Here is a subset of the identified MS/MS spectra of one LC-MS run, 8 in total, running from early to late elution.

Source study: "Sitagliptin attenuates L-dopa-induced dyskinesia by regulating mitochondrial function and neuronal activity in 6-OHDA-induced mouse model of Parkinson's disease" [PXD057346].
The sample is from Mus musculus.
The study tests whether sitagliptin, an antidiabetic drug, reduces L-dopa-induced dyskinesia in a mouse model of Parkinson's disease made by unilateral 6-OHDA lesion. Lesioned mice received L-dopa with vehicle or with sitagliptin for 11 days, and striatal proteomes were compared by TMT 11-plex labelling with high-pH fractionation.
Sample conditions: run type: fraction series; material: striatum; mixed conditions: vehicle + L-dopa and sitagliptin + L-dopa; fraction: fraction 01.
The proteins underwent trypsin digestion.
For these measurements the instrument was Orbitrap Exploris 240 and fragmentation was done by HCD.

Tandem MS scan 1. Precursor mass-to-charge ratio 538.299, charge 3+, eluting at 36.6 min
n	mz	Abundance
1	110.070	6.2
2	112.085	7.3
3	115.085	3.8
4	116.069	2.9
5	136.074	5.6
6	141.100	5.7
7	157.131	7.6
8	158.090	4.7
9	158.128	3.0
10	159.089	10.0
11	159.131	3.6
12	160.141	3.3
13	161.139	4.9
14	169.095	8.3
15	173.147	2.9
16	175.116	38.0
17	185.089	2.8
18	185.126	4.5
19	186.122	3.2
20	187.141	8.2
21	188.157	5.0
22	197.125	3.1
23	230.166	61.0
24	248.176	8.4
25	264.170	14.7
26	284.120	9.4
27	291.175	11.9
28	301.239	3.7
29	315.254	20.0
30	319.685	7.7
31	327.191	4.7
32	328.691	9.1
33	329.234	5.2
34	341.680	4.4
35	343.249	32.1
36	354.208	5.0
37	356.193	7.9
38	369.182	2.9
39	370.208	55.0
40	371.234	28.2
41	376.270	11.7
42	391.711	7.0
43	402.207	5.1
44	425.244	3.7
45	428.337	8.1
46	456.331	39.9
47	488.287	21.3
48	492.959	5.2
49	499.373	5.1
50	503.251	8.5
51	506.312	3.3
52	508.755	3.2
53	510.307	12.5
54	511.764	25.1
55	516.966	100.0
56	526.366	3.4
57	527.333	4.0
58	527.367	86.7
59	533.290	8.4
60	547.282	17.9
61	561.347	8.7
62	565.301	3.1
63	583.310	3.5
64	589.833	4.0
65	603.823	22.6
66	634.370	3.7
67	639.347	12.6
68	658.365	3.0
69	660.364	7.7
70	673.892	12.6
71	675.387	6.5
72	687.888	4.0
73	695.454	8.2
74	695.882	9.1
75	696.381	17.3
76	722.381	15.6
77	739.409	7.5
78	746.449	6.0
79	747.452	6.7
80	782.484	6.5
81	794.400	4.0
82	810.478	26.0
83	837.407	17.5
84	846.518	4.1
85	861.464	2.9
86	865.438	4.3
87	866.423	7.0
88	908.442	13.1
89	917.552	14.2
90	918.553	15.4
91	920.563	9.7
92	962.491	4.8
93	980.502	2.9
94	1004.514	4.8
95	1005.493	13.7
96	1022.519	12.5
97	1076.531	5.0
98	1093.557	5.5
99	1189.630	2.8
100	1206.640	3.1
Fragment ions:
y1+: 175.116
y3+: 371.234
y3++: 186.122
y4+: 527.333
y4++: 264.170
y5++: 328.691
y6++: 402.207
b1+: 343.249
b2+: 456.331
b3+: 527.367
b5+: 695.454
b6+: 810.478
y1-NH3+: 158.090
y3-NH3+: 354.208
y4-NH3+: 510.307
y5-NH3+: 639.347
y5-H2O++: 319.685
y6-CH4SO+: 739.409
y6-CH4SO++: 370.208
y9-CH4SO+: 1022.519
y10-CH4SO+: 1093.557
y11-CH4SO+: 1206.640
a1+: 315.254
a2+: 428.337
a3+: 499.373
a6+: 782.484
prec-CH4SO+++: 516.966
internal-PAN(deam): 284.120
imm R-NH3: 112.085
cleaved tag: 230.166
Possible peptides:
1) (tmt)-IIAPAN(deam)M(ox)ERPVR (prob. 99%)
Backbone bonds with an ion: 9 of 11
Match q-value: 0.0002
Observed mass: 1611.875 Da

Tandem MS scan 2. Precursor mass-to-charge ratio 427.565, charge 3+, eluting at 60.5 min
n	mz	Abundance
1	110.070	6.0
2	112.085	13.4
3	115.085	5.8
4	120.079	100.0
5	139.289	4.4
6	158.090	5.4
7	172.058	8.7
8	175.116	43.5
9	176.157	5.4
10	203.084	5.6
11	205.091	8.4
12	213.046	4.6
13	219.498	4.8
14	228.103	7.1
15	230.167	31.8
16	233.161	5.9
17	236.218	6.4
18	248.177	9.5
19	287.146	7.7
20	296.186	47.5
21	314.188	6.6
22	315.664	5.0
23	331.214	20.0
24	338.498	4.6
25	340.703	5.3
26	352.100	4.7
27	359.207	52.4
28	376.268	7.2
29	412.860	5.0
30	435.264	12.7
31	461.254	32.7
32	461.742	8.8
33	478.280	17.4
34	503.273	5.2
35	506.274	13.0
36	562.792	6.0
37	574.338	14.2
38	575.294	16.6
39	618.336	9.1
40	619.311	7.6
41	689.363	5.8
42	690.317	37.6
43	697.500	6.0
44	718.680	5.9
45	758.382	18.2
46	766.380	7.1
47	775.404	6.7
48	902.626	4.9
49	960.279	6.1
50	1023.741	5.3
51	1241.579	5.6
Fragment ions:
y1+: 175.116
y2+: 331.214
y3+: 478.280
y4++: 296.186
y6+: 775.404
y7++: 461.742
b1+: 359.207
b2+: 506.274
b3+: 575.294
b4+: 690.317
y1-NH3+: 158.090
y2-NH3+: 314.188
y3-NH3+: 461.254
y4-NH3+: 574.338
y5-NH3+: 689.363
y6-NH3+: 758.382
imm R-NH3: 112.085
imm F: 120.079
cleaved tag: 230.167
Possible peptides:
1) (tmt)-EFS(-h2o)DIFRR (prob. 85%)
2) (tmt)-EFSD(-h2o)IFRR (prob. 5%)
The fragments leave the site open.
Backbone bonds with an ion: 7 of 7
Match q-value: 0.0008
Observed mass: 1279.673 Da

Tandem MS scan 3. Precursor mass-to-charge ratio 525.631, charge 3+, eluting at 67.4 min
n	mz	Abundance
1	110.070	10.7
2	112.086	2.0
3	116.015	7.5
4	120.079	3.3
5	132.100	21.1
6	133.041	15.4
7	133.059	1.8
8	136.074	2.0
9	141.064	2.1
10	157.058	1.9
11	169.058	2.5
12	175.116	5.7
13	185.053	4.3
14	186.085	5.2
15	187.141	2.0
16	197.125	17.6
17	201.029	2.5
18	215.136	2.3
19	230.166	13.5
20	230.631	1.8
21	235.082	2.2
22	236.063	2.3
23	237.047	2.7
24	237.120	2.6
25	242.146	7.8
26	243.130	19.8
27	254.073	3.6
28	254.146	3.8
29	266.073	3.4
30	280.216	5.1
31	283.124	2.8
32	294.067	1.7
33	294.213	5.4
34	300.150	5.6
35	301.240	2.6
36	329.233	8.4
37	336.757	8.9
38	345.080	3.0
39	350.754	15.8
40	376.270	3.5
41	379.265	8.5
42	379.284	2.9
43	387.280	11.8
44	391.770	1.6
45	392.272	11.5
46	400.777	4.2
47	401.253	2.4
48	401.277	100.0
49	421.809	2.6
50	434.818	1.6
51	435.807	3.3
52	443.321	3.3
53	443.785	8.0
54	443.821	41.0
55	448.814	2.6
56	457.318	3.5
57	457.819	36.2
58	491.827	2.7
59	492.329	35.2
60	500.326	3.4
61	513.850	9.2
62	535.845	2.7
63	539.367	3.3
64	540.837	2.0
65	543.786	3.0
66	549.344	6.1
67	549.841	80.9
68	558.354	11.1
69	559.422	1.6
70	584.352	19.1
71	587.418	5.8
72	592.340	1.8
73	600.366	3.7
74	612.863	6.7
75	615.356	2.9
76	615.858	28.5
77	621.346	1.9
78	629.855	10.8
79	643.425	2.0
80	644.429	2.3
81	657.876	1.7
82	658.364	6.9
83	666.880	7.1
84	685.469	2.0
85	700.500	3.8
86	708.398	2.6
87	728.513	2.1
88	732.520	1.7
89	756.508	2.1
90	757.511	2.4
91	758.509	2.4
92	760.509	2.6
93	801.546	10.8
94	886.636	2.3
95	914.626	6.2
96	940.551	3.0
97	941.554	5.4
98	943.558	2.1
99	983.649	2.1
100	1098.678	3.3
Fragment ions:
y1+: 132.100
b1+: 587.418
b1++: 294.213
b2+: 700.500
b2++: 350.754
b3+: 801.546
b3++: 401.277
b4+: 914.626
b4++: 457.819
b5+: 983.649
b5++: 492.329
b6+: 1098.678
b6++: 549.841
b7++: 629.855
b8++: 658.364
y2-H2O+: 242.146
y2-NH3+: 243.130
y3-NH3+: 300.150
b3-H2O++: 392.272
b4-H2O++: 448.814
b6-H2O++: 540.837
b7-NH3++: 621.346
a1+: 559.422
a4+: 886.636
internal-S(-h2o)D-CO: 157.058
internal-S(-h2o)D: 185.053
internal-GQ: 186.085
internal-IT-CO: 187.141
internal-IT-H2O: 197.125
internal-IT: 215.136
internal-S(-h2o)DC(cam): 345.080
imm C(cam): 133.041
cleaved tag: 230.166
Possible peptides:
1) (tmt)-K(tmt)ITIS(-h2o)DC(cam)GQL (prob. 85%)
Backbone bonds with an ion: 9 of 9
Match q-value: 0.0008
Observed mass: 1573.871 Da

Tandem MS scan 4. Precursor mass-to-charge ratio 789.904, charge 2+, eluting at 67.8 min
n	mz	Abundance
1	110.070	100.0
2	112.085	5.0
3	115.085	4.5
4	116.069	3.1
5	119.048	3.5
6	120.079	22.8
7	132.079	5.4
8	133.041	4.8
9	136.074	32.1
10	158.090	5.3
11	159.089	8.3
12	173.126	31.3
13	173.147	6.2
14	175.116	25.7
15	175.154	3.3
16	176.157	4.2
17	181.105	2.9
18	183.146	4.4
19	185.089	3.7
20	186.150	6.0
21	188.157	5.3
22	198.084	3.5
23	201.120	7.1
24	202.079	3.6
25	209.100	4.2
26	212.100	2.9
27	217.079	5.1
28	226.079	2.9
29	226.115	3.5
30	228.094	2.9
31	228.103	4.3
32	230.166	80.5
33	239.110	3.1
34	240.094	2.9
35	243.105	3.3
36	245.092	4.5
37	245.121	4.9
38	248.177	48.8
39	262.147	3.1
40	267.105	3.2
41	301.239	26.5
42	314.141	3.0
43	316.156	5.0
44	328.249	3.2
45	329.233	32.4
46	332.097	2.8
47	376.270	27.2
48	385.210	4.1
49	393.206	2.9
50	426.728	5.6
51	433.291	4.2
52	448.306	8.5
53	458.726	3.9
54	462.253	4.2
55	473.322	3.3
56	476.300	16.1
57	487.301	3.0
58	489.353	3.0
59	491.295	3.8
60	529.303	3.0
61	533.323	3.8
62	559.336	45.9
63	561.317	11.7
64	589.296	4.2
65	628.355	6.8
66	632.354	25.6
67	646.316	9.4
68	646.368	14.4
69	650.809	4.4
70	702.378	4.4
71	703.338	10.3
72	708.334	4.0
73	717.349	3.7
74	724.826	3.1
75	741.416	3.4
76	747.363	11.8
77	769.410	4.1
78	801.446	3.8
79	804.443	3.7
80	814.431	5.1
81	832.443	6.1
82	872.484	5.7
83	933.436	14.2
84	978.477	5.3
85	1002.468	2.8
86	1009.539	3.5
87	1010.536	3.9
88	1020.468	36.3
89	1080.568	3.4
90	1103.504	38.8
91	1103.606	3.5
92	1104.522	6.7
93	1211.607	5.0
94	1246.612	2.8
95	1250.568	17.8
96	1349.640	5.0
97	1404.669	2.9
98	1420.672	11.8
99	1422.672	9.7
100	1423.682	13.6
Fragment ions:
y1+: 175.116
y2+: 262.147
y7+: 589.296
y8+: 646.316
y9+: 747.363
y10+: 933.436
y11+: 1020.468
y12+: 1103.504
y13+: 1250.568
b1+: 329.233
b2+: 476.300
b3+: 559.336
b4+: 646.368
b5+: 832.443
b11+: 1246.612
y1-NH3+: 158.090
y2-NH3+: 245.121
y3-NH3+: 316.156
y11-H2O+: 1002.468
b4-H2O+: 628.355
b5-H2O+: 814.431
a1+: 301.239
a2+: 448.306
a5+: 804.443
internal-GGGA: 243.105
imm R-NH3: 112.085
imm F: 120.079
imm W: 159.089
cleaved tag: 230.166
Possible peptides:
1) (tmt)-VFT(-h2o)SWTGGGAAASR (prob. 90%)
Backbone bonds with an ion: 10 of 13
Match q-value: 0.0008
Observed mass: 1577.793 Da

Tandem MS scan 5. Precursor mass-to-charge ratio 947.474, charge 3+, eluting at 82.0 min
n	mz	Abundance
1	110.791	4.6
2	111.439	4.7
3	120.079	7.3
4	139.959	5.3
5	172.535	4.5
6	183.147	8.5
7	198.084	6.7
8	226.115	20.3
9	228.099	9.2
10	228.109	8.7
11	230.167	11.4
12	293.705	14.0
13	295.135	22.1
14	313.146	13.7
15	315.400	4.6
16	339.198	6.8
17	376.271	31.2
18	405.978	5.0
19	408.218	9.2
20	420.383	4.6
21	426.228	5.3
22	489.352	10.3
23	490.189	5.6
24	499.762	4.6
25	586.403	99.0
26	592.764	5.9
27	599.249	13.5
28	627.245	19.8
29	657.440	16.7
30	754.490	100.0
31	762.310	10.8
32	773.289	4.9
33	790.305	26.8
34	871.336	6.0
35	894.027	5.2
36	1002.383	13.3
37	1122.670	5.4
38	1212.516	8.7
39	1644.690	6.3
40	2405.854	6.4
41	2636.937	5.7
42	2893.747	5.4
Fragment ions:
y1+: 376.271
y2+: 489.352
y3+: 586.403
y3++: 293.705
y4+: 657.440
y5+: 754.490
b4+: 490.189
b5+: 627.245
b6+: 790.305
b8+: 1002.383
b10+: 1212.516
a5+: 599.249
a6+: 762.310
internal-PQ: 226.115
internal-SPQ-H2O: 295.135
internal-SPQ: 313.146
internal-PIQ: 339.198
internal-PIQS: 426.228
imm F: 120.079
cleaved tag: 230.167
Possible peptides:
1) MTEQHYPDPIQSFSPQSIPAPLK(tmt) (prob. 90%)
Backbone bonds with an ion: 10 of 22
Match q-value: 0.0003
Observed mass: 2839.400 Da

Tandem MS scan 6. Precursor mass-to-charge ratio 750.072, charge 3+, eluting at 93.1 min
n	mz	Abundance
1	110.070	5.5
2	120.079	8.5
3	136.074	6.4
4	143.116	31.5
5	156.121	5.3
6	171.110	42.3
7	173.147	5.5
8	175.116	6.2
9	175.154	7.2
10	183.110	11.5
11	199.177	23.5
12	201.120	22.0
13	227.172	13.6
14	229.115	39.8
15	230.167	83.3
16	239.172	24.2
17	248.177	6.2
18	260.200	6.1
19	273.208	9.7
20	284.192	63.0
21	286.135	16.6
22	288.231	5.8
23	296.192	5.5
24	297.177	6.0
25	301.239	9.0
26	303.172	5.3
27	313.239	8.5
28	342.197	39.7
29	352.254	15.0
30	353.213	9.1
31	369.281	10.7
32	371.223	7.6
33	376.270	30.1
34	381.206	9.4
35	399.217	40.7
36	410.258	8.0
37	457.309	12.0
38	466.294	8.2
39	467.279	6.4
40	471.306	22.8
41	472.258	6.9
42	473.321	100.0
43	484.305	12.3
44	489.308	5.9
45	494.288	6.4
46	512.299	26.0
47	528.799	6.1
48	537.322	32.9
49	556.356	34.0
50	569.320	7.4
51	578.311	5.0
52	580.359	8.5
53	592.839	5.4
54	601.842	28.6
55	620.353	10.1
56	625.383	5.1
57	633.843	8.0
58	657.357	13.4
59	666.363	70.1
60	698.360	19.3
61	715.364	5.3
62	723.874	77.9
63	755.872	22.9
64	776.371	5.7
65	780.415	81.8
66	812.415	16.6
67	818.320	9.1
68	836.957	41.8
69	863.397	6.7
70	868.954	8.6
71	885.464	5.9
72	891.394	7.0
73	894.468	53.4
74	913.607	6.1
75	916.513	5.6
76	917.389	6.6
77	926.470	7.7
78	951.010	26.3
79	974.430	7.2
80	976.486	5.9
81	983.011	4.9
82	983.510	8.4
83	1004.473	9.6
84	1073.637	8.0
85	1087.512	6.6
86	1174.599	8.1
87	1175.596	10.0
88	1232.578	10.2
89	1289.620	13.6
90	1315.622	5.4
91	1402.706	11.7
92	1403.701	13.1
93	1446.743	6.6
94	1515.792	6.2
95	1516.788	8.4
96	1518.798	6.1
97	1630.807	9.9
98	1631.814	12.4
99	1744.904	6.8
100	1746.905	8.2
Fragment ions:
y1+: 376.270
y2+: 473.321
y3+: 620.353
y4++: 489.308
y5++: 569.320
y6++: 633.843
y7++: 698.360
y8++: 755.872
y9++: 812.415
y10++: 868.954
y11++: 926.470
y12++: 983.011
b2+: 171.110
b3+: 284.192
b5+: 512.299
b6+: 625.383
y3-CH4SO+: 556.356
y4-CH4SO+: 913.607
y4-CH4SO++: 457.309
y5-CH4SO+: 1073.637
y5-CH4SO++: 537.322
y6-CH4SO++: 601.842
y7-CH4SO++: 666.363
y8-CH4SO+: 1446.743
y8-CH4SO++: 723.874
y9-CH4SO++: 780.415
y10-CH4SO++: 836.957
y11-CH4SO++: 894.468
y12-CH4SO++: 951.010
b5-H2O+: 494.288
a2+: 143.116
a5+: 484.305
internal-ILD: 342.197
internal-GILD: 399.217
internal-EEC(cam)K(tmt): 776.371
cleaved tag: 230.167
y12++ iso1: 983.510
Possible peptides:
1) LGILDLLDEEC(cam)K(tmt)M(ox)PK(tmt) (prob. 99%)
Backbone bonds with an ion: 13 of 14
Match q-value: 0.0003
Observed mass: 2247.194 Da

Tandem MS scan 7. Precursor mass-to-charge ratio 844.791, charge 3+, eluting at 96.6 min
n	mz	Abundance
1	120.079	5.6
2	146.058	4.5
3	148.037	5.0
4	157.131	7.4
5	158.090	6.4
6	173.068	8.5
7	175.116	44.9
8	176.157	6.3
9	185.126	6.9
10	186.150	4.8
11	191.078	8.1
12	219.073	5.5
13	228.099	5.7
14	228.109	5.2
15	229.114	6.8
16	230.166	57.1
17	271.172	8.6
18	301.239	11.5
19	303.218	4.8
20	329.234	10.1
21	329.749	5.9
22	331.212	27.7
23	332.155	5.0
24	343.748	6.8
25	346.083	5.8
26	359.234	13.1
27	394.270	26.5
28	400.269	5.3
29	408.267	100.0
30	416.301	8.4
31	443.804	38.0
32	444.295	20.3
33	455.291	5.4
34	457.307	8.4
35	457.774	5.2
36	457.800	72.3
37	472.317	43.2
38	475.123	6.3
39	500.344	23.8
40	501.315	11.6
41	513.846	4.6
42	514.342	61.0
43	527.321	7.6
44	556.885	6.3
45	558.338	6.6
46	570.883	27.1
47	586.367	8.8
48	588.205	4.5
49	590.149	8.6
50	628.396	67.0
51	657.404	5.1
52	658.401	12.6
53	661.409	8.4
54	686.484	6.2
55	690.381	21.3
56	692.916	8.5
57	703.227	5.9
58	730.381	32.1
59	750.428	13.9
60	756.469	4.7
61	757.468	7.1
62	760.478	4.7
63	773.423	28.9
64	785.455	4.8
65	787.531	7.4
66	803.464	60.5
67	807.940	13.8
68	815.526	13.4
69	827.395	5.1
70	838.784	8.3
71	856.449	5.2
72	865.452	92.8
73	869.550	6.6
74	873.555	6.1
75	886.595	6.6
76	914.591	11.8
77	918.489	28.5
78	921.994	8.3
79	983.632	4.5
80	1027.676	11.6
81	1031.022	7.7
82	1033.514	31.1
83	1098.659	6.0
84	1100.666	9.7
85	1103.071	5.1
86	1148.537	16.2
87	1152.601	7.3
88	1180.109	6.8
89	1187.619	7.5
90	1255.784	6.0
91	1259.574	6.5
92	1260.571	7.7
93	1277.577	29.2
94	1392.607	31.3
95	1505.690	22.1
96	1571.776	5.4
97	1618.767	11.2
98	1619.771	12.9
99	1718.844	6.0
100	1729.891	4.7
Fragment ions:
y1+: 175.116
y3+: 359.234
y4+: 472.317
y5+: 690.381
y6+: 803.464
y7+: 918.489
y8+: 1033.514
y9+: 1148.537
y10+: 1277.577
y11+: 1392.607
y12+: 1505.690
y13+: 1618.767
b1+: 329.234
b2+: 686.484
b2++: 343.748
b3+: 815.526
b3++: 408.267
b4+: 914.591
b4++: 457.800
b5+: 1027.676
b5++: 514.342
b6++: 570.883
b7+: 1255.784
b7++: 628.396
b8++: 692.916
b9++: 750.428
b10++: 807.940
b11+: 1729.891
b11++: 865.452
b12++: 921.994
b13++: 1031.022
y1-NH3+: 158.090
y2-NH3+: 271.172
y4-NH3+: 455.291
y10-H2O+: 1259.574
b11-H2O++: 856.449
a1+: 301.239
a3+: 787.531
a4+: 886.595
prec-H2O+++: 838.784
internal-IA-CO: 157.131
internal-IA: 185.126
internal-EV: 229.114
internal-LW(diox): 332.155
internal-DDD: 346.083
internal-DEDD: 475.123
internal-K(tmt)EV: 586.367
cleaved tag: 230.166
y10-H2O+ iso1: 1260.571
y13+ iso1: 1619.771
Possible peptides:
1) (tmt)-VK(tmt)EVLLDEDDDLW(diox)IALR (prob. 90%)
Backbone bonds with an ion: 15 of 16
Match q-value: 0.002
Observed mass: 2531.351 Da

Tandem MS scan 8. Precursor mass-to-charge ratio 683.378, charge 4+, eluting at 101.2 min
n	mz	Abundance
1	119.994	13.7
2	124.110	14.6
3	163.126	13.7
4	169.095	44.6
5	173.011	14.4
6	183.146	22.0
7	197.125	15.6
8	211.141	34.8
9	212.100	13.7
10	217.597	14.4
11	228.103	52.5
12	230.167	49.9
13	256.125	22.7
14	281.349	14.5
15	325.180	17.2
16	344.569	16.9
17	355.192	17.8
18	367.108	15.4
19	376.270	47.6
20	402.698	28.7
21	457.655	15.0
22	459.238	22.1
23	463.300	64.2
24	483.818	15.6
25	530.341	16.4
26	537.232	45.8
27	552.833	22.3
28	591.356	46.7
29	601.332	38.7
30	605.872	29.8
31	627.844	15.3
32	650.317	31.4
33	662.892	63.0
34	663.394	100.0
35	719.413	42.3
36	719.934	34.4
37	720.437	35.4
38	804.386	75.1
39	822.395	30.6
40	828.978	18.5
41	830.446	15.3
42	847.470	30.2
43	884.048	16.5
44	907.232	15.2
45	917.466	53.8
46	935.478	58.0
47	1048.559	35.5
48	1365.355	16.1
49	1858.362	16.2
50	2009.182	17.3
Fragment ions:
y1+: 376.270
y2+: 463.300
y3+: 591.356
y4+: 719.413
y5+: 847.470
y9++: 601.332
b5+: 537.232
b6+: 650.317
b8+: 822.395
b9+: 935.478
b10+: 1048.559
y5-NH3+: 830.446
y10-H2O++: 627.844
b8-H2O+: 804.386
b8-H2O++: 402.698
b9-H2O+: 917.466
b9-H2O++: 459.238
internal-PA: 169.095
internal-LP-CO: 183.146
internal-LP: 211.141
internal-PAS: 256.125
internal-PASV: 355.192
cleaved tag: 230.167
Possible peptides:
1) HAAQELATLLLSLPAPASVQQQSK(tmt) (prob. 90%)
Backbone bonds with an ion: 11 of 23
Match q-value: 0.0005
Observed mass: 2729.483 Da